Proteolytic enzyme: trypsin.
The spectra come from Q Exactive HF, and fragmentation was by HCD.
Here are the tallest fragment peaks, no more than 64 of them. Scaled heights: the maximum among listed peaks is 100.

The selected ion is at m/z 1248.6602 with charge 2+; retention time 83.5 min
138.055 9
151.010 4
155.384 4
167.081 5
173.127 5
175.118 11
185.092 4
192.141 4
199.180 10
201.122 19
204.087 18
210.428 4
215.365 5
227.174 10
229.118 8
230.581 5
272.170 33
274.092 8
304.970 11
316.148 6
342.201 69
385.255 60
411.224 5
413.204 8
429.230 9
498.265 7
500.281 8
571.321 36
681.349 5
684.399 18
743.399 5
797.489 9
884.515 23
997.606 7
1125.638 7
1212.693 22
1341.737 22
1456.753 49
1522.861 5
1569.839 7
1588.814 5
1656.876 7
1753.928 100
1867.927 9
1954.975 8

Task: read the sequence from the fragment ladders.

The 2+ precursor ion, m/z 1248.6602, has neutral mass 2495.306 Da.

y ions, from the C-terminus, starting at water plus a proton (19.018):
y1 175.118: +156.100 = R
y2 272.170: +97.052 = P
y3 385.255: +113.085 = L/I
y4 500.281: +115.026 = D
y5 571.321: +71.040 = A
y6 684.399: +113.078 = L/I
y7 797.489: +113.090 = L/I
y8 884.515: +87.026 = S
y9 997.606: +113.091 = L/I
y11 1212.693: +215.087 = maybe N + T, or Q + S; order not shown
y12 1341.737: +129.044 = E
y13 1456.753: +115.016 = D
y14 1569.839: +113.086 = L/I
y15 1656.876: +87.037 = S
y16 1753.928: +97.052 = P
From: last y ion; to: whole peptide (MH+); difference: 742.39 = residues not identified by this step

Start at 1.007 (a proton) and follow the b series from the N-terminus:
b2 227.174: +226.167 = possibly L/I + L/I
b3 342.201: +115.027 = D
b 743.399: +401.198 = residues not identified by this step

Result: <gap 226.167>D<gap 401.198>PSLDE<gap 215.087>LSLLADLPR, incomplete where a mass is shown. I and L are not distinguished.

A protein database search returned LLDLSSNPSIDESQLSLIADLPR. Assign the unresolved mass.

226.167: LL, 226.168 by calculation
401.198: LSSN, 401.191 by calculation
215.087: SQ, 215.091 by calculation
Its calculated mass is 2495.312 Da, and the precursor gives 2495.306.

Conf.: almost certain, 98%
Annotated peaks: 175.118 -> y1, 272.170 -> y2, 385.255 -> y3, 500.281 -> y4, 571.321 -> y5, 684.399 -> y6, 797.489 -> y7, 884.515 -> y8, 997.606 -> y9, 1212.693 -> y11, 1341.737 -> y12, 1456.753 -> y13, 1569.839 -> y14, 1656.876 -> y15, 1753.928 -> y16, 1954.975 -> y18, 227.174 -> b2, 342.201 -> b3, 743.399 -> b7, 199.180 -> a2, 167.081 -> int(PS-H2O), 173.127 -> int(LS-CO), 185.092 -> int(PS), 201.122 -> int(LS), 229.118 -> int(LD), 316.148 -> int(DLS), 413.204 -> int(PSID), 429.230 -> int(LDLS)